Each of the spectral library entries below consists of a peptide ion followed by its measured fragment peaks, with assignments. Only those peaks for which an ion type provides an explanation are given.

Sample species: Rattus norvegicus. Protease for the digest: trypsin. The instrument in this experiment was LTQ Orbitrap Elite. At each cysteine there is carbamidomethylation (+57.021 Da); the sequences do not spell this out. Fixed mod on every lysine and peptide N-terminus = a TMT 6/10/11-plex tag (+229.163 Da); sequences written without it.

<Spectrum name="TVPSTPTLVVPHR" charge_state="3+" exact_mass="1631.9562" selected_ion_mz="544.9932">
<MZ>110.07 158.09 175.12 230.17 303.22 331.22 392.20 402.29 409.23 430.29 508.30 596.36 607.37 614.37 687.42 697.41 715.42 720.45 821.50 918.55</MZ>
<h>27 9 60 100 9 35 22 9 47 69 24 18 44 22 10 11 25 28 18 17</h>
<annotation>"Imm-H" "y1-NH3" "y1" "intact tag" "a1" "b1" "y3-NH3" "a2" "y3" "b2" "y4" "b4-H2O" "y5" "b4" "a5" "b5-H2O" "b5" "y6" "y7" "y8"</annotation>
</Spectrum>
Confidence in the match: confident, 99%